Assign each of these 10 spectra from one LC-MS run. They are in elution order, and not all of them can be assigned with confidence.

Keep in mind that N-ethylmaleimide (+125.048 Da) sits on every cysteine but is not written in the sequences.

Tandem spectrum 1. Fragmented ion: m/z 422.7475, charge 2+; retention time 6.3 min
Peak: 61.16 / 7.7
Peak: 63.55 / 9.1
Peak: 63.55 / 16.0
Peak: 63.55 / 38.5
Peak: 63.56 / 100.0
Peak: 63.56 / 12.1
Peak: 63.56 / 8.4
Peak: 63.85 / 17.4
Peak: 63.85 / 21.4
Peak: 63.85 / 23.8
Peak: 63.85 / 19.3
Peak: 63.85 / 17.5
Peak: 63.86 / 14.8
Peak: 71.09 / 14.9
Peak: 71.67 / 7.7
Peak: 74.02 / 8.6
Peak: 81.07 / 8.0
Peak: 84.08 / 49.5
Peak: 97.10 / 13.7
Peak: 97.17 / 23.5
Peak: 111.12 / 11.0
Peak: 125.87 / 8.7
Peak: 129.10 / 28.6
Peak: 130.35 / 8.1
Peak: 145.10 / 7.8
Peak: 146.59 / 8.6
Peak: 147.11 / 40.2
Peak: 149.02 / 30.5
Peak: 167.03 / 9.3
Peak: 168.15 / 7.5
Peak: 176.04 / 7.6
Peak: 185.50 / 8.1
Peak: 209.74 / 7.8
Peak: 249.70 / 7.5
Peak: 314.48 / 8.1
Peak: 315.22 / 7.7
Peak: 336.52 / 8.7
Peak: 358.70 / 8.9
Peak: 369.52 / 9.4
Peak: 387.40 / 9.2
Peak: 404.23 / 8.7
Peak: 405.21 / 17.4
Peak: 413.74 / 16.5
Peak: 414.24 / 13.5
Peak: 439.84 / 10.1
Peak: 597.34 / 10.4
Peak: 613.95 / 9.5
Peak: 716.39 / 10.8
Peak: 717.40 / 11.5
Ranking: not identified

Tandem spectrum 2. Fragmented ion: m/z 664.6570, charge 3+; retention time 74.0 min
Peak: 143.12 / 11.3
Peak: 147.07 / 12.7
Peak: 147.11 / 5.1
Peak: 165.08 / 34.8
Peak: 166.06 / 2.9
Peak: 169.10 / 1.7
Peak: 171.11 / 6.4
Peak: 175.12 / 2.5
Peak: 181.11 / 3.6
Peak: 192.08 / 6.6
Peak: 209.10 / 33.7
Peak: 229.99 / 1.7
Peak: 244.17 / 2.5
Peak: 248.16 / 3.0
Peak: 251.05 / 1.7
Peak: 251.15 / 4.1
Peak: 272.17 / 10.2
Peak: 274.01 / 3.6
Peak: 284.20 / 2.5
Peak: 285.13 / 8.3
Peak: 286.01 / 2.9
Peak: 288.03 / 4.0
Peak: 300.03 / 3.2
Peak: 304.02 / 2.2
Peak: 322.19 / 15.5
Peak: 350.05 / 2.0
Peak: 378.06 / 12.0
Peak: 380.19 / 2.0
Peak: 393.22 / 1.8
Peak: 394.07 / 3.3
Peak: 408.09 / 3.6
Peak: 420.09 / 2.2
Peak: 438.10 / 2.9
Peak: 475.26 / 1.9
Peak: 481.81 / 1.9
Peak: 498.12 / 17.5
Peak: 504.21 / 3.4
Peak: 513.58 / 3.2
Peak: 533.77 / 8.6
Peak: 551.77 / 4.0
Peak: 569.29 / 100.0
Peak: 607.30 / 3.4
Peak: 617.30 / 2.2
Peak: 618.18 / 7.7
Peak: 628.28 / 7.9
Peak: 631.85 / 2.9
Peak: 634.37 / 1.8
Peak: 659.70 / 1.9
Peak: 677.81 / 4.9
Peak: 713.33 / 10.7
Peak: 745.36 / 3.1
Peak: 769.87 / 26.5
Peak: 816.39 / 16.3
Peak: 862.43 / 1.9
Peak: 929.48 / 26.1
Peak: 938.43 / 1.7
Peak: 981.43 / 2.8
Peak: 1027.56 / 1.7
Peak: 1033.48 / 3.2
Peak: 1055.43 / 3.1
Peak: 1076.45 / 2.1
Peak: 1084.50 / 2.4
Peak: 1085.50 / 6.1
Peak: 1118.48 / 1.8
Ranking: none found

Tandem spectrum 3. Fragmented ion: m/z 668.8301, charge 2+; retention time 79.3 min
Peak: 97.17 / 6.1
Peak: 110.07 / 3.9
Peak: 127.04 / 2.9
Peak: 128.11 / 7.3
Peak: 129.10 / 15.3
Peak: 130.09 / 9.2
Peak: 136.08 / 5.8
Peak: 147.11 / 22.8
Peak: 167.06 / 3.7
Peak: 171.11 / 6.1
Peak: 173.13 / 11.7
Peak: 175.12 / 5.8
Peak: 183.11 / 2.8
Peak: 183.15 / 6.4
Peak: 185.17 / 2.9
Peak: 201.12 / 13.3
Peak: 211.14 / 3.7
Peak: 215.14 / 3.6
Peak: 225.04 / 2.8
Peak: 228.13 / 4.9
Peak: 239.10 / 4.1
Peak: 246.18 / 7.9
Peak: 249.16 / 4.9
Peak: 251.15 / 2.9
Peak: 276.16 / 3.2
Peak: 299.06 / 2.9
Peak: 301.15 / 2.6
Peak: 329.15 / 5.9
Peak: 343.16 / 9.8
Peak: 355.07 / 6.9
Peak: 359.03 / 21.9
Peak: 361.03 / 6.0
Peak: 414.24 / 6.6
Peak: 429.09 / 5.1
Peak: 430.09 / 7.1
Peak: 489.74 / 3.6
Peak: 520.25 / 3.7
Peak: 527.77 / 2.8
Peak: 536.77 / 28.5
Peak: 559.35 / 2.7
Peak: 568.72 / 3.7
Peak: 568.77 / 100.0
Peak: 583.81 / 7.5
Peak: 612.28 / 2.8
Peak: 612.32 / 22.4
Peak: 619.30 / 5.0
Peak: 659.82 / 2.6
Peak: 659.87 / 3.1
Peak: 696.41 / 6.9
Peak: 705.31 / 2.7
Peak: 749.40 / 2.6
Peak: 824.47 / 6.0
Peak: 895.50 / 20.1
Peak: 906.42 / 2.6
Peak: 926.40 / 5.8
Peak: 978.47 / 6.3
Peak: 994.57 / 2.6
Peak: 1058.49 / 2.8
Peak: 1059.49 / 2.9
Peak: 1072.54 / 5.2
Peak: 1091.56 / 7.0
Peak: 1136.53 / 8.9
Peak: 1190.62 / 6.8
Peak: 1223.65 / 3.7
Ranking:
- VTPLM(ox)M(ox)NEIEK: leaning, 70%
- none of these: doubtful, 30%
Peak identities: {"147.11": "y1", "276.16": "y2", "926.40": "y7", "520.25": "y8++", "1136.53": "y9", "568.77": "y9++", "619.30": "y10++", "201.12": "b2", "129.10": "y1-H2O", "130.09": "y1-NH3", "1072.54": "y9-CH4SO", "536.77": "y9-CH4SO++", "183.11": "b2-H2O", "173.13": "a2", "659.82": "parent-H2O++"}
Probably mixed in: IGGDVAQHAELVK [z=2] - b2 171.11, b3 228.13, y2 246.18, b4 343.16, y5 559.35, y6 696.41, y7 824.47, y8 895.50, b10 978.47, y9 994.57, b11 1091.56, b12 1190.62, y12 1223.65

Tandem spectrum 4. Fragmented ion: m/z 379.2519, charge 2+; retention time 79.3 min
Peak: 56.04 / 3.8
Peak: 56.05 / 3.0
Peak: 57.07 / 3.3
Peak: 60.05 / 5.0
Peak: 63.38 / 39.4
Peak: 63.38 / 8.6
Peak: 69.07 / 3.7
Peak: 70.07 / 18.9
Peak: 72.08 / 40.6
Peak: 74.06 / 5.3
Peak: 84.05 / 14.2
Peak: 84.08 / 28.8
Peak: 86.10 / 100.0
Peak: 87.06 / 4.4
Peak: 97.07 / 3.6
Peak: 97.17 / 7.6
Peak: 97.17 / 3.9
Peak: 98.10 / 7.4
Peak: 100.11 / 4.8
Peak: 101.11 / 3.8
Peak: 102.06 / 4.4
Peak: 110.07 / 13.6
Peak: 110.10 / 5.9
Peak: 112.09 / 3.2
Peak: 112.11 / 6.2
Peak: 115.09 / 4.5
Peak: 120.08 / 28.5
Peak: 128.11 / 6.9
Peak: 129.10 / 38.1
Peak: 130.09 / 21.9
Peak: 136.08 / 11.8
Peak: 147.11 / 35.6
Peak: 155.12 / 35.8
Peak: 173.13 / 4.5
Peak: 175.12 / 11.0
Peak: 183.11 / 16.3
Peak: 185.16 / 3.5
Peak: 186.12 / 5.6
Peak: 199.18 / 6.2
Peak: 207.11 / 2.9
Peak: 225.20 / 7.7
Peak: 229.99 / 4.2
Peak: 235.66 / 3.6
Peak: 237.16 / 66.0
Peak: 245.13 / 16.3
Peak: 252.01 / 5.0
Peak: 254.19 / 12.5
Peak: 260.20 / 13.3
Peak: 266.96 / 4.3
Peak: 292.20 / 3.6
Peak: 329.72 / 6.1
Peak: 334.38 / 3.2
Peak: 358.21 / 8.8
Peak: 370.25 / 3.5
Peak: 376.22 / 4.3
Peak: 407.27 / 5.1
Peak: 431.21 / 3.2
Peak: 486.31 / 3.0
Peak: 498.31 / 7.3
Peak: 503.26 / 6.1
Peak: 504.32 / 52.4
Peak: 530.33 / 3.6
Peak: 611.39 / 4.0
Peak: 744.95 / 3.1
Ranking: no confident match

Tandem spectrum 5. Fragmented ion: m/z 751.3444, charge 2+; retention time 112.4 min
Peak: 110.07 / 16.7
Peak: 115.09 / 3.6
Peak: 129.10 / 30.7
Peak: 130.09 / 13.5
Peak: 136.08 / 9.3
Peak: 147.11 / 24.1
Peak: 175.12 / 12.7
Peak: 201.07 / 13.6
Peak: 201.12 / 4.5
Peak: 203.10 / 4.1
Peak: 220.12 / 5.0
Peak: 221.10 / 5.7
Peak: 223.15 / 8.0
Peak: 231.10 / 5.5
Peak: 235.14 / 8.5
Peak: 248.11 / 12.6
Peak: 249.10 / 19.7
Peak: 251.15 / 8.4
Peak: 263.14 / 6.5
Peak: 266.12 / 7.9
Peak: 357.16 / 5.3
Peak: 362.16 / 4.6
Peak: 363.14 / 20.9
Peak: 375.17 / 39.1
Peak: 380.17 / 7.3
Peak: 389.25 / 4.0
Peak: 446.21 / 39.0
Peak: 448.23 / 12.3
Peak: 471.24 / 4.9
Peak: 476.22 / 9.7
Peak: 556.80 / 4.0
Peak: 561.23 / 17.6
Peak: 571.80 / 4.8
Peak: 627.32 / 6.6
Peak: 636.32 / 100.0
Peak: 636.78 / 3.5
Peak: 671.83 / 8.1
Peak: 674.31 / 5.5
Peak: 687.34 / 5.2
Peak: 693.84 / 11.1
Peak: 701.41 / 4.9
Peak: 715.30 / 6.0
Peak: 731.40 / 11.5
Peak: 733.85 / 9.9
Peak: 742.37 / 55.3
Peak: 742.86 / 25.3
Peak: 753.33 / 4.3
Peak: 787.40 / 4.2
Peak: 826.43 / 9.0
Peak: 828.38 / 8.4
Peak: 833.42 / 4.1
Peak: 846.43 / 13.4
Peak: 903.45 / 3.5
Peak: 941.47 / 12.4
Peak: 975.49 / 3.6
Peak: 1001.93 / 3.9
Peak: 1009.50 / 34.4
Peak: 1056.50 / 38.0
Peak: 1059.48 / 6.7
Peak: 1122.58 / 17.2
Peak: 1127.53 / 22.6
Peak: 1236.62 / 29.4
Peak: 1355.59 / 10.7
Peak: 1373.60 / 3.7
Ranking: unidentified

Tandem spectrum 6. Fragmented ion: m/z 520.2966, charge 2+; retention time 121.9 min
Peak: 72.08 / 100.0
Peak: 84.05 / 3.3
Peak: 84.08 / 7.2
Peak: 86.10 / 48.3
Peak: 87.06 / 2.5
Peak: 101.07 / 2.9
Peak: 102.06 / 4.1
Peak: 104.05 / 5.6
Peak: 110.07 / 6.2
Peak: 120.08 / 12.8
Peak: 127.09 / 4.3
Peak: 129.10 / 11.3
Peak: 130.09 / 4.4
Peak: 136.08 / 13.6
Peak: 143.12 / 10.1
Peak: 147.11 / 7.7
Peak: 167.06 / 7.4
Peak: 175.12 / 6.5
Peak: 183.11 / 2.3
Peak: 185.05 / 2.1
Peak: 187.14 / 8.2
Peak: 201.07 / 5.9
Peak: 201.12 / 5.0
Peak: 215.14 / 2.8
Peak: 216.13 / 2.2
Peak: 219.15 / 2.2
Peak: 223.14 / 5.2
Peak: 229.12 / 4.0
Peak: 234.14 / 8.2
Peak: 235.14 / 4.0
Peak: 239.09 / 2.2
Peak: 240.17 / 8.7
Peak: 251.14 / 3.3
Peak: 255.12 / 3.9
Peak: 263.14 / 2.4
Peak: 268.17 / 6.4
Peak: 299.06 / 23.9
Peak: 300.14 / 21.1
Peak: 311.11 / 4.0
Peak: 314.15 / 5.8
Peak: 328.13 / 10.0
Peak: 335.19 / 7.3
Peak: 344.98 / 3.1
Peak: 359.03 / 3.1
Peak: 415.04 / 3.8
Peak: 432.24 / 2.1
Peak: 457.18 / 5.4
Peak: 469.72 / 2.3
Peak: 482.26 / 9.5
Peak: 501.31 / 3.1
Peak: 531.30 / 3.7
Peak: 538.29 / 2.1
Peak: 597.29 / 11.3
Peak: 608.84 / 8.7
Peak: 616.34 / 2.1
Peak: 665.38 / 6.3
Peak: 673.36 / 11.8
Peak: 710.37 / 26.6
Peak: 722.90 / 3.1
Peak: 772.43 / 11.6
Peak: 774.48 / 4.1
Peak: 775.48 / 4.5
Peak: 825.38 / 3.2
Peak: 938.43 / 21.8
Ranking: unidentified
Part of the spectrum fits: VCLDFTSK [z=2] - y1 147.11, y2 234.14, b2 328.13, y3 335.19, y4 482.26, y5 597.29, y6 710.37, y7 938.43

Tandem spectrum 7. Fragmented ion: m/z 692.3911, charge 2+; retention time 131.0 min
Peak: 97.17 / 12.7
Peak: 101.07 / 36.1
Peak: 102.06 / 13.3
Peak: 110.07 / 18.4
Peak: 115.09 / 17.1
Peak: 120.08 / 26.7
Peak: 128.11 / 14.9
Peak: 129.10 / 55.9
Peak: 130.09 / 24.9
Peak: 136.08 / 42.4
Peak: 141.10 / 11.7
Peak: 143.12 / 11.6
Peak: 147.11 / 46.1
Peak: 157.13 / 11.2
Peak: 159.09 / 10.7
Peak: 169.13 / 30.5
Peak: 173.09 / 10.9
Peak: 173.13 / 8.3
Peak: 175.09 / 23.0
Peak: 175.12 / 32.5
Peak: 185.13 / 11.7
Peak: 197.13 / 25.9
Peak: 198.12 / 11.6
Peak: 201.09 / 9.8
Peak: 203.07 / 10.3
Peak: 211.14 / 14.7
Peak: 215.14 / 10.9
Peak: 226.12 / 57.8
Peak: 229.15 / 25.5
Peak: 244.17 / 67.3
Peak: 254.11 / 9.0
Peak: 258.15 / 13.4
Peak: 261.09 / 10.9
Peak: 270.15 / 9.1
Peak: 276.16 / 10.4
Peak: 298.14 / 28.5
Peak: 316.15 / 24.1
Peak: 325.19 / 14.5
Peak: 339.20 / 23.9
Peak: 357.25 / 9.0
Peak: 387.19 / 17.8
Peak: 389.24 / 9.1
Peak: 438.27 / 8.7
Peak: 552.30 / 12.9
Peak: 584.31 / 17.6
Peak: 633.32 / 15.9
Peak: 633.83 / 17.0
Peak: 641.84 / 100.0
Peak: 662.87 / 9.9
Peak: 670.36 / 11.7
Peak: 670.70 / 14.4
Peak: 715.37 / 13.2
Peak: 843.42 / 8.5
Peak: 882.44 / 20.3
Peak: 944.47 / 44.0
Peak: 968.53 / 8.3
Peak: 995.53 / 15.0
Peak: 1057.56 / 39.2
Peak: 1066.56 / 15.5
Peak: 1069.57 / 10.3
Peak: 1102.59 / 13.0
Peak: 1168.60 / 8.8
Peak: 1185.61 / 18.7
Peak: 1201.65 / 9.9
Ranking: unknown
Part of the spectrum fits: VPQITQYYLEK [z=2] - y1 147.11, b2 197.13, y2 276.16, b3 325.19, y3 389.24, b4 438.27, y4 552.30, y5 715.37, y6 843.42, y7 944.47, y8 1057.56, y9 1185.61

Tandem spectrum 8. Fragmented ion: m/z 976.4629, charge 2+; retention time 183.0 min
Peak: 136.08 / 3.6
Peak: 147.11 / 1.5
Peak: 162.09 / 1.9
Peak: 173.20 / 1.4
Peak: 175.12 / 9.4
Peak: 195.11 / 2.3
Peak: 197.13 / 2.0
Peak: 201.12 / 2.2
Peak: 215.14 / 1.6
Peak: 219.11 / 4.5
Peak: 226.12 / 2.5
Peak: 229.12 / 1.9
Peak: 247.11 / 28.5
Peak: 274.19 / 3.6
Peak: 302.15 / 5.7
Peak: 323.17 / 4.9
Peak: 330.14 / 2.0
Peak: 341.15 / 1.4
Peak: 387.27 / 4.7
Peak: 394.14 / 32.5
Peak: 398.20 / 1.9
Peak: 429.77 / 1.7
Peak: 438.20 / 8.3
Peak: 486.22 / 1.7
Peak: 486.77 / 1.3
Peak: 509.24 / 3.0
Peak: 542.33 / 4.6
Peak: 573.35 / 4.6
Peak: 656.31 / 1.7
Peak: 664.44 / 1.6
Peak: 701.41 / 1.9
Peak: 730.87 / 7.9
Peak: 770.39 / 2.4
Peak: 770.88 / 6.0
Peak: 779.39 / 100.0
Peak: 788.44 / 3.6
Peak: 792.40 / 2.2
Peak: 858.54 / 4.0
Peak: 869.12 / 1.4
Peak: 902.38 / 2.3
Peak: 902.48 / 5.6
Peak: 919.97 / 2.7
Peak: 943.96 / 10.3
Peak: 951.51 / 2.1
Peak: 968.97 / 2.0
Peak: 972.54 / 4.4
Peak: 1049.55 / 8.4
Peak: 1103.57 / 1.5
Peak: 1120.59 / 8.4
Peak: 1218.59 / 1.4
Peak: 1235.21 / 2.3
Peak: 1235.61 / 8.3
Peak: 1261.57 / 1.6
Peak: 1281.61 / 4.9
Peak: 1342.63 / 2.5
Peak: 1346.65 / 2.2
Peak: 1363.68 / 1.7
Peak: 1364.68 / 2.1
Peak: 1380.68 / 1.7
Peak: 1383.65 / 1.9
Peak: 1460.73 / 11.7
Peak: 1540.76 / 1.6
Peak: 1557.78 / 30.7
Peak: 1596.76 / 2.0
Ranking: none found

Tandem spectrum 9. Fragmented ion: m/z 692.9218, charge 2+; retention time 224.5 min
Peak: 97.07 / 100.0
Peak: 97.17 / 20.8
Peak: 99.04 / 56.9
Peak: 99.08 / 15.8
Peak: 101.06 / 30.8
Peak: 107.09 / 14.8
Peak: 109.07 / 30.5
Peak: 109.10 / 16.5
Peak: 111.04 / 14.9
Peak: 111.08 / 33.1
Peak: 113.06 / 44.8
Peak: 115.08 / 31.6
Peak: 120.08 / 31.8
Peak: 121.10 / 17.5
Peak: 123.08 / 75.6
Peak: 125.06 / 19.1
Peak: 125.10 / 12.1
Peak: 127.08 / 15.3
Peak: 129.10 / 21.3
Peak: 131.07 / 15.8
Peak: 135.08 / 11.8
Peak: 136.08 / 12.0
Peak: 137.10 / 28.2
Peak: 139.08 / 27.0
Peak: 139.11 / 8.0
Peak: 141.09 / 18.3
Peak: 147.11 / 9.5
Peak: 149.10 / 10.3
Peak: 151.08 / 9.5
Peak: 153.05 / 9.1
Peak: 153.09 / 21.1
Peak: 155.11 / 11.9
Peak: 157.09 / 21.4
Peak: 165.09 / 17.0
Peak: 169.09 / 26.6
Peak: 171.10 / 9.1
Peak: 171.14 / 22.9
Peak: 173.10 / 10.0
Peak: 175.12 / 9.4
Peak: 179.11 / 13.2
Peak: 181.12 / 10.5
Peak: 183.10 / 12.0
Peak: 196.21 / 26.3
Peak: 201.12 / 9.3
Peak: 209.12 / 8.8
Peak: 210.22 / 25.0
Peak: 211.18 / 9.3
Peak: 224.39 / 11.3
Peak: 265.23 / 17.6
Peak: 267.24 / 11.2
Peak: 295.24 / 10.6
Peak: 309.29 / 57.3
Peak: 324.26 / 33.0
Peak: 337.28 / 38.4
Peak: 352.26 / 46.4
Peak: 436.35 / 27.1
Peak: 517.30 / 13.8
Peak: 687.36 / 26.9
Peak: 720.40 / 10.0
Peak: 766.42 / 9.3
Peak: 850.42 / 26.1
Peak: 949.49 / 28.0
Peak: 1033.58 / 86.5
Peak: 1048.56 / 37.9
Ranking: no peptide assigned

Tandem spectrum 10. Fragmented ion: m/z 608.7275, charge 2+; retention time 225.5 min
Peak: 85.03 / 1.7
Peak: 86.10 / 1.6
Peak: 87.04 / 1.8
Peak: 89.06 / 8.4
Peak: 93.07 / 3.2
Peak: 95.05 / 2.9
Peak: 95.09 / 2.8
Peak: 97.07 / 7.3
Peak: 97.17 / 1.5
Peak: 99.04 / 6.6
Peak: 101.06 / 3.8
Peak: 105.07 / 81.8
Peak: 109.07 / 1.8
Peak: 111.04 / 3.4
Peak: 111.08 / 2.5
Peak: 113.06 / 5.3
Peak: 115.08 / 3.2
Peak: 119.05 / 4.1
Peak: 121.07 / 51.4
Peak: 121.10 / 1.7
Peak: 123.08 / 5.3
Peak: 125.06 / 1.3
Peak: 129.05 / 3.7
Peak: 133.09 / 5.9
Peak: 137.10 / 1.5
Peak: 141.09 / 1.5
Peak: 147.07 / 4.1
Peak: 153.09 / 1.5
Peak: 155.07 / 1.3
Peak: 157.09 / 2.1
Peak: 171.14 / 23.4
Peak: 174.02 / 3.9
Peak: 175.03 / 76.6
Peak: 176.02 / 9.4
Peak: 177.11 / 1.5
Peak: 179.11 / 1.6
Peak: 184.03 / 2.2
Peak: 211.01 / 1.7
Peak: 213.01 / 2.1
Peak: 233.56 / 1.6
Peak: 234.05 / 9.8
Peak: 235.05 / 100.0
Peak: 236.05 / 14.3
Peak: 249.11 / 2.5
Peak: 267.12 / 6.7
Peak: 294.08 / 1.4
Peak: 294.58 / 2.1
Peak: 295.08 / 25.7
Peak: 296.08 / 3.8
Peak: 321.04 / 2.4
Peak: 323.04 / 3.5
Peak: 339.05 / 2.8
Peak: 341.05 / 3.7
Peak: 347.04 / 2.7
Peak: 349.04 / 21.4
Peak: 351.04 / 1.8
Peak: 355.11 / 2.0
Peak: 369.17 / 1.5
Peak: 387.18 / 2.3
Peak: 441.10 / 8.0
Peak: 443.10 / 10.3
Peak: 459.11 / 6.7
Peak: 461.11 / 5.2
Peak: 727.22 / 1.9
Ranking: unidentified

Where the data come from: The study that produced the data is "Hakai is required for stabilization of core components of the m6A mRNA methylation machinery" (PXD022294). The analysed material came from Drosophila melanogaster. Sample conditions: strain: S2R+; material: cells; genotype: control knockdown (lacZ dsRNA). Enzyme: trypsin. Instrument used: Q Exactive Plus. Fragmentation used: HCD.